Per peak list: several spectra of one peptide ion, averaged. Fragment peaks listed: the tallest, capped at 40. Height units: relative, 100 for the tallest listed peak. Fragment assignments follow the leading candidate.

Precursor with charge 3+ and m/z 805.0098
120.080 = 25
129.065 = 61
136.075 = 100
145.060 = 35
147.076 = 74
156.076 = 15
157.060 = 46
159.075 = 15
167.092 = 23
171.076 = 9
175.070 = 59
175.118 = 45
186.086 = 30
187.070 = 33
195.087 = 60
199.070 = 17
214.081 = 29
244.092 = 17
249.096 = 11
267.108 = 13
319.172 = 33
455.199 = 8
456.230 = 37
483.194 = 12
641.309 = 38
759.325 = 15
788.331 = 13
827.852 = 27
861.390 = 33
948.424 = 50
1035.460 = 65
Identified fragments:
ion	m/z
y1 +R	175.12
y3 +GS	319.17
y4 +H	456.23
y6 +GQ	641.31
y8 +GY	861.39
y9 +S	948.42
y10 +S	1035.46
b2 +GQ	186.09
internal SG	145.06
internal SS-CO	147.08
internal SS-H2O	157.06
internal HG-CO	167.09
internal SS	175.07
internal HG	195.09
immonium Y	136.08
Possible sequences:
- GQSSYGQHSSGSSQSSGYGQHGSR (0.90)
Modifications: none
Elemental formula: C95H141N35O40
Share of listed intensity explained: 69%
Residues the ladder does not order: G1-Q2, S3-Q14, G17-Y18, G19-Q20, G22-S23

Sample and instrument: Organism: Homo sapiens. Peptides were fragmented with HCD.